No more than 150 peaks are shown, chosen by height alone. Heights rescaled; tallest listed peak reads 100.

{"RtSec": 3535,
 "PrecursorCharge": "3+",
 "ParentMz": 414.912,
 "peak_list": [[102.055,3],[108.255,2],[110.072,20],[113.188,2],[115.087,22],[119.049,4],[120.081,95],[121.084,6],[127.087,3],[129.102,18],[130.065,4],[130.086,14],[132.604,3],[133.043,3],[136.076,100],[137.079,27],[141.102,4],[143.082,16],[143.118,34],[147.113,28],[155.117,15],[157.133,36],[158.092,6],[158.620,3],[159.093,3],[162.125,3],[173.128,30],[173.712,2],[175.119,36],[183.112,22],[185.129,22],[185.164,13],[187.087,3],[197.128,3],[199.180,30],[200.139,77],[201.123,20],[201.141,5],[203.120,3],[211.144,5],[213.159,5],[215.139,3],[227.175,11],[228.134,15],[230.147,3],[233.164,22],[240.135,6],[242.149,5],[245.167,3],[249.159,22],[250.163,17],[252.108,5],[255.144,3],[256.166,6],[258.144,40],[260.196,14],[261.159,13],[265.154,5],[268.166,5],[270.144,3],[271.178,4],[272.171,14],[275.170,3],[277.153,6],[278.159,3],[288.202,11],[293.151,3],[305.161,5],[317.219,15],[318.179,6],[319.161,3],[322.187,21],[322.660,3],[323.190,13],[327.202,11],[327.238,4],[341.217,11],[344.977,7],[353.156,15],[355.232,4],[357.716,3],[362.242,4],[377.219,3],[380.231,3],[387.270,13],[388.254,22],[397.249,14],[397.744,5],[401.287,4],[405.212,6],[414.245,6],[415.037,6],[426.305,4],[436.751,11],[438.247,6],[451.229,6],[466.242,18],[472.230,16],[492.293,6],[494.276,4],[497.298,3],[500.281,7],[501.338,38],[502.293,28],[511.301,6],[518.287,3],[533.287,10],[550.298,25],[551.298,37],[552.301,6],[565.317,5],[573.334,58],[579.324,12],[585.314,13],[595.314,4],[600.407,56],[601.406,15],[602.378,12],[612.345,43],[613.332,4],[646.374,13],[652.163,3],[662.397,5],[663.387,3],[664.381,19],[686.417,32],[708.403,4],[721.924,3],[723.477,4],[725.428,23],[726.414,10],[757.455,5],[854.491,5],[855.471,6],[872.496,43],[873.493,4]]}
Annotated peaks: 110.072 (imm. H) | 120.081 (imm. F) | 121.084 (imm. F isotope) | 129.102 (y1-H2O) | 130.086 (y1-NH3) | 147.113 (y1) | 173.128 (a2) | 183.112 (b2-H2O) | 201.123 (b2) | 230.147 (a3) | 240.135 (b3-H2O) | 258.144 (b3) | 260.196 (y2) | 318.179 (internal GIF) | 353.156 (internal TNH) | 377.219 (y10+++) | 380.231 (y3-NH3) | 405.212 (internal SGIF) | 436.751 (y7++) | 466.242 (internal LTNH) | 494.276 (y4-NH3) | 500.281 (b5-H2O) | 511.301 (y4) | 565.317 (y10++) | 595.314 (y5-NH3) | 612.345 (y5) | 708.403 (y6-NH3) | 725.428 (y6) | 854.491 (y7-H2O) | 855.471 (y7-NH3) | 872.496 (y7) | 873.493 (y7 isotope)
Candidate: ISGIFLTNHIK
Est. probability: 99%
Modifications: none | Elemental formula: C58H95N15O15 | Calculated mass: 1241.7132 Da | Matched intensity: 29% | Bond coverage: 9 of 10 | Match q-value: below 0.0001

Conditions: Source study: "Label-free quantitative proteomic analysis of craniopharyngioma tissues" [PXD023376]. The sample originates from Homo sapiens. The sample: material: tumor tissue; clinical group: adamantinomatous craniopharyngioma. Digestion was done with trypsin. Acquired on Q Exactive Plus with HCD.